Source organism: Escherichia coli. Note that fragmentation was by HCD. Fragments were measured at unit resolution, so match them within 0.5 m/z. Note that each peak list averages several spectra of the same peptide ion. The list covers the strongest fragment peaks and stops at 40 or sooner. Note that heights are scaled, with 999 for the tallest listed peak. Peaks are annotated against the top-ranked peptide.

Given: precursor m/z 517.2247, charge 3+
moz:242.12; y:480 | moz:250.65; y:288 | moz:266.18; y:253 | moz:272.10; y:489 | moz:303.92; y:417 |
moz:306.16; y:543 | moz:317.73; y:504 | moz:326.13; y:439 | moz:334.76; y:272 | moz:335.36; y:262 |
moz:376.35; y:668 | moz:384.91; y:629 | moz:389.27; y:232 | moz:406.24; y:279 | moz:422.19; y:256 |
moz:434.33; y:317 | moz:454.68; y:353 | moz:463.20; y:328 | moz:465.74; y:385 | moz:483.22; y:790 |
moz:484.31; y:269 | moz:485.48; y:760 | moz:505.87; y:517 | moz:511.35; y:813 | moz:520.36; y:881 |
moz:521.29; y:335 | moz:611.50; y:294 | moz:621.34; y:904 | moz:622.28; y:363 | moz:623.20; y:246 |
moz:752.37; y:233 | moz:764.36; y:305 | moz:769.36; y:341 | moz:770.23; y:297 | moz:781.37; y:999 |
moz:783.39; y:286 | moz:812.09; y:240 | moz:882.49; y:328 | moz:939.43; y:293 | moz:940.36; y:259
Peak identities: y_3 +AC(+57.02)R = 406.24 | y_4 +N = 520.36 | y_5 +T = 621.34 | y_6 +C(+57.02) = 781.37 | y_7 +T = 882.49 | y_8 +G = 939.43 | b_2 +RD = 272.10 | b_4 +PN = 483.22 | b_4²⁺ = 242.12 | b_5 +Q = 611.50 | b_5²⁺ = 306.16 | b_6²⁺ +G = 334.76 | b_7 +T = 769.36 | y_3-NH3 = 389.27 | b_7-NH3 = 752.37 | p-H2O³⁺ = 511.35 | b_4 isotope = 484.31 | y_4 isotope = 521.29 | y_5 isotope = 622.28
Rank 1: RDPNQGTC(+57.02)TNAC(+57.02)R
Confidence: 99%
Runners-up: nothing close
Theoretical neutral mass: 1548.6522 Da; Share of listed intensity explained: 53%; Protein: tRNA hydroxylation protein P (trhP, P76403); Residues: 186-198